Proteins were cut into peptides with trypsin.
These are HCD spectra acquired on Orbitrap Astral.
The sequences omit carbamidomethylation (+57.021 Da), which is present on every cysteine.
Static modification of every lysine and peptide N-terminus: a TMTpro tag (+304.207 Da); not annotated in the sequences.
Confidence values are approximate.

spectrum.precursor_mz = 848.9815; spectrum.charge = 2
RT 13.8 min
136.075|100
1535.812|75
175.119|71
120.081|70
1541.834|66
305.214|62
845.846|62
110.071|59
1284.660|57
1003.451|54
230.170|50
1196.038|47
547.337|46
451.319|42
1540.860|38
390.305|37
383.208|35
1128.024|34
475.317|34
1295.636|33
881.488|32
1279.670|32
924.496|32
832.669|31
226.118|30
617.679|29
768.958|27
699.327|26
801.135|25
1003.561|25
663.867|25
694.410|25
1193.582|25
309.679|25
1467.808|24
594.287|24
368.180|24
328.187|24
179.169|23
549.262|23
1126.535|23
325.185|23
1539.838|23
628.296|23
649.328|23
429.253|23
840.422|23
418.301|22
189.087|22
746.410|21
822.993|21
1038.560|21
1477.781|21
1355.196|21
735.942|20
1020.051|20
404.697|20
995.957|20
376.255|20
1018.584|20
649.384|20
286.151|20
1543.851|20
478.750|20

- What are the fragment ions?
  175.119 y1+, 1003.561 y8+, 1279.670 y10+, 418.301 b1+, 547.337 b2+, 694.410 b3+, 1018.584 b6+, 549.262 y4-NH3+, 390.305 a1+, 325.185 internal PQV, 120.081 imm(F), 136.075 imm(Y), 305.214 tag ion

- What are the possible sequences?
  LEFPQVLYLDR (0.98)

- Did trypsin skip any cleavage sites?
  No missed cleavages.

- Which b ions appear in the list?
  b1, b2, b3 and b6.

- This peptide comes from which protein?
  Ubiquitin carboxyl-terminal hydrolase 25 (USP25, Q9UHP3), residues 393 to 403.

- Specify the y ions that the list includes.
  y1, y8 and y10.